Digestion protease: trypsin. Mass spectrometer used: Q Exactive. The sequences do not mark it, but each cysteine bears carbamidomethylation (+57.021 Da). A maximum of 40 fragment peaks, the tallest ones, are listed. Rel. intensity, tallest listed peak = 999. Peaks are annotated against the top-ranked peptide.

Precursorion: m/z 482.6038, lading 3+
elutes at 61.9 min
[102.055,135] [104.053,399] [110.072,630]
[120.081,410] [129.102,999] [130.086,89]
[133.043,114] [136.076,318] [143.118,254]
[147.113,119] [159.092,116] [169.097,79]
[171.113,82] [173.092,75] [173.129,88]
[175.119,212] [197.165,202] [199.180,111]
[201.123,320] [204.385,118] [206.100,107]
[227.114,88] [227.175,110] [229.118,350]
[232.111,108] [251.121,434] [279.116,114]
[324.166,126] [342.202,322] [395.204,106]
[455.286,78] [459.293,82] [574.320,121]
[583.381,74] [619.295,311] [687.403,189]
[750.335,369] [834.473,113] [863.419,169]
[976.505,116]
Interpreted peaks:
175.12 → y1+ +R
395.20 → y3+ +YG
619.30 → y5+ +HS
750.34 → y6+ +M
863.42 → y7+ +I
976.51 → y8+ +L
583.38 → b5+
342.20 → internal IDI
455.29 → internal IDIL
104.05 → imm(M)
110.07 → imm(H)
136.08 → imm(Y)
Candidates:
  KIDILIMHSYGR	70%
  KIDLLIMHSYGR	30%
These differ only by I and L, which have the same mass.
Observed mass: 1444.790 Da